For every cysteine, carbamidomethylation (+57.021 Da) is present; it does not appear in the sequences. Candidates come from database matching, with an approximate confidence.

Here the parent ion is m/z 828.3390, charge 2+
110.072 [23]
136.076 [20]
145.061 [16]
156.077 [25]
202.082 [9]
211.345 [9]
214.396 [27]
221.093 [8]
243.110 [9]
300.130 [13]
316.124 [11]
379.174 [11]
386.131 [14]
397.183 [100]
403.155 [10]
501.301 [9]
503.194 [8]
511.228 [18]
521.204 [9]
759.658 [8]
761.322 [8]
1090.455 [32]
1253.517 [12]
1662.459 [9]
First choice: SGGNSYGSGGASYNPGSH 99%
PTMs: none
Calculated mass: 1654.6608 Da
Matched intensity: 81%
Cleavages seen: 11 of 17
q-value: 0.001
Organism: Homo sapiens
Order taken from the database: S1-G2, G7-A11, S12-Y13
Annotation: [(397.18, "y4"), (1090.46, "y12"), (156.08, "y1"), (110.07, "H immonium"), (136.08, "Y immonium"), (511.23, "y5"), (145.06, "b2"), (386.13, "b5-NH3"), (300.13, "y3"), (1253.52, "y13"), (379.17, "y4-H2O"), (316.12, "b4"), (403.16, "b5"), (243.11, "y2"), (202.08, "b3"), (761.32, "y7"), (221.09, "internal YG")]

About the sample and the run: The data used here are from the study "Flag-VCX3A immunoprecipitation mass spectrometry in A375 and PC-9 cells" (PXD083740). Organism(s): Homo sapiens. The digesting enzyme was trypsin. Acquisition: HCD on Q Exactive HF.